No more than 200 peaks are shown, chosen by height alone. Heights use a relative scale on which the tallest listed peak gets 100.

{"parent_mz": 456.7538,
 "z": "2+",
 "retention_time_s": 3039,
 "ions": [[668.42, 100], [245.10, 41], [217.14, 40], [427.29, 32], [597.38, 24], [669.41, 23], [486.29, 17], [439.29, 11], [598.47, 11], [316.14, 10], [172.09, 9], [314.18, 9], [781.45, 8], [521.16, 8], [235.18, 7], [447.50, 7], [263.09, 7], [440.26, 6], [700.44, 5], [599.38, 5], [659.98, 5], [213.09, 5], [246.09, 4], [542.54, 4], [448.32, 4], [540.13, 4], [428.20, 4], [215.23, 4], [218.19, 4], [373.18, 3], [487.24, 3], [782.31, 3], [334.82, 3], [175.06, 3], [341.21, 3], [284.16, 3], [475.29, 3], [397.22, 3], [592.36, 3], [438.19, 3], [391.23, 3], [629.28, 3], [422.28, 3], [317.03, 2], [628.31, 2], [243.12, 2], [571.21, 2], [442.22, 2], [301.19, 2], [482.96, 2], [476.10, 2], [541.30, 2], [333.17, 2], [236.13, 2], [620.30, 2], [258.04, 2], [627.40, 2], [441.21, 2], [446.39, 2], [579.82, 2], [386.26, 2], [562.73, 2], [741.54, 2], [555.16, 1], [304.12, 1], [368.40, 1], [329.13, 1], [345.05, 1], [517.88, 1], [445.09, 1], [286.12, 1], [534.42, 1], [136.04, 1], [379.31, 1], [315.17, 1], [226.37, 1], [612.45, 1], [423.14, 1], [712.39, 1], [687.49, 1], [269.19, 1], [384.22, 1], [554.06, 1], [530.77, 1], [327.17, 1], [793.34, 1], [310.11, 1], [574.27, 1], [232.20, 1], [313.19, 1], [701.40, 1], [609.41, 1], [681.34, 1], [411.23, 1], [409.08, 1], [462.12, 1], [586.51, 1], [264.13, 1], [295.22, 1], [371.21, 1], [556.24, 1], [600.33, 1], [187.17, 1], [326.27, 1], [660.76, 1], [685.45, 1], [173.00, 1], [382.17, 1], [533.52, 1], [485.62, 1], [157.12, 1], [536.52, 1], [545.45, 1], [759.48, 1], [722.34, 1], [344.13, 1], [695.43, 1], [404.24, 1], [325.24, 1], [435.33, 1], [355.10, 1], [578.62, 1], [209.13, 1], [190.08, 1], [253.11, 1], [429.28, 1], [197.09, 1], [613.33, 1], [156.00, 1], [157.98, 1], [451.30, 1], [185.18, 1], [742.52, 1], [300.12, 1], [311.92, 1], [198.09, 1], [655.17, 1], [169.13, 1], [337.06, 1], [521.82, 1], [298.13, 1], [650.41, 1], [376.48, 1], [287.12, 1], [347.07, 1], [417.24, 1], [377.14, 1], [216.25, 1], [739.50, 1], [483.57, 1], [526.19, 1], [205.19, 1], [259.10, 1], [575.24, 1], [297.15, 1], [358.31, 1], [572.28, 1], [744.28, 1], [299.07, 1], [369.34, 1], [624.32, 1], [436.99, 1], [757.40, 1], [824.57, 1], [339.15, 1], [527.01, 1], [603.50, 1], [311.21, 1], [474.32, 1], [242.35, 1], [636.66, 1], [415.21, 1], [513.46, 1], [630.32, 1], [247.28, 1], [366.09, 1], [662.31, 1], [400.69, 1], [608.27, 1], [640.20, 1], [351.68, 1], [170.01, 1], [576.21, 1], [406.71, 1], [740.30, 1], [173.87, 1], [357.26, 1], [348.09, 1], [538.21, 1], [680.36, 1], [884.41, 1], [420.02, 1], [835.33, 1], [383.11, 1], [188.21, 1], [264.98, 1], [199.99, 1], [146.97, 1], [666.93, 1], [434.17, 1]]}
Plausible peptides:
#1 MLAGLLTGH (high, 99%)
PTMs: none; Monoisotopic mass: 911.4899 Da; Error: +3.5 ppm; Share of listed intensity explained: 58%; Bonds covered: 7 of 8; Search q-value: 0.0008; From protein: Phenylalanine--tRNA ligase beta subunit (pheT, U1GEQ8); Organism: Cutibacterium granulosum; Neutral mass: 911.493 Da; Termini: one end was not made by the enzyme; Residues whose order the peaks leave open: G8-H9
Fragment annotation: 668.42 = y7 | 245.10 = b2 | 217.14 = a2 | 427.29 = y4 | 597.38 = y6 | 669.41 = y7 13C | 486.29 = b5 | 598.47 = y6 13C | 316.14 = b3 | 314.18 = y3 | 781.45 = y8 | 700.44 = b7 | 599.38 = b6 | 213.09 = y2 | 428.20 = y4 13C | 373.18 = b4 | 487.24 = b5 13C | 782.31 = y8 13C | 334.82 = y7(2+) | 391.23 = y8(2+) | 701.40 = b7 13C | 600.33 = b6 13C

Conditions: Material from Cutibacterium granulosum DSM 20700 was analysed. The sample was digested using trypsin. Peptides were fragmented with CID and the spectra were recorded on Orbitrap Fusion Lumos. The fragment scans are low resolution (about ±0.5 m/z).